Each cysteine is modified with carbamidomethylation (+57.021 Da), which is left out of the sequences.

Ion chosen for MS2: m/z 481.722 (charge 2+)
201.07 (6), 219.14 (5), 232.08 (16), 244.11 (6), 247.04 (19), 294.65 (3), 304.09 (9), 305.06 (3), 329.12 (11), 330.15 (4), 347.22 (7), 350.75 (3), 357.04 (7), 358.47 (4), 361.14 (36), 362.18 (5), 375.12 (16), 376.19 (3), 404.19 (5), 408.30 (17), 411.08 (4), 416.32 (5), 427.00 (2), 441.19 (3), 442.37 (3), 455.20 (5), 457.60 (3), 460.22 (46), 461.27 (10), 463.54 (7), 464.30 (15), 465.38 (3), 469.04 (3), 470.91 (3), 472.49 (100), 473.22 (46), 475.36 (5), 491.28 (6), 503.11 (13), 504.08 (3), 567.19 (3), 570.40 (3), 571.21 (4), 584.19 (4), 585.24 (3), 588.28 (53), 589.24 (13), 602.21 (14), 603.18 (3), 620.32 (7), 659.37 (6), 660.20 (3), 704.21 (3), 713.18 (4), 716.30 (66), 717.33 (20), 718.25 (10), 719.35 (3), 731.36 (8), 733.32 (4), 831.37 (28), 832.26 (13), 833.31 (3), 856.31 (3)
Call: MDGAQVEGR
Confidence: 99%
PTMs: none; Calculated mass: 961.4287 Da; Bonds covered: 7 of 8; Species: Ceratopteris richardii; Precursor neutral mass: 961.429 Da
Assignments:
m/z 219.14: a(2)
m/z 232.08: y(2)
m/z 247.04: b(2)
m/z 294.65: y(5)²⁺
m/z 304.09: b(3)
m/z 357.04: b(4)-H2O
m/z 361.14: y(3)
m/z 362.18: y(3) M+1
m/z 375.12: b(4)
m/z 376.19: b(4) M+1
m/z 460.22: y(4)
m/z 461.27: y(4) M+1
m/z 472.49: parent-H2O²⁺
m/z 503.11: b(5)
m/z 504.08: b(5) M+1
m/z 584.19: b(6)-H2O
m/z 588.28: y(5)
m/z 589.24: y(5) M+1
m/z 602.21: b(6)
m/z 603.18: b(6) M+1
m/z 659.37: y(6)
m/z 660.20: y(6) M+1
m/z 713.18: b(7)-H2O
m/z 716.30: y(7)
m/z 717.33: y(7) M+1
m/z 731.36: b(7)
m/z 831.37: y(8)
m/z 832.26: y(8) M+1

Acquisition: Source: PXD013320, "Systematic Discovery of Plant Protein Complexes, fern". Sample organism: Ceratopteris richardii. Sample conditions: run type: fraction series; material: frond extract; extract: native extract, size exclusion chromatography. Protease for the digest: trypsin. The measurements were made on Orbitrap Fusion. Expect fragment mass errors of up to 0.5 m/z.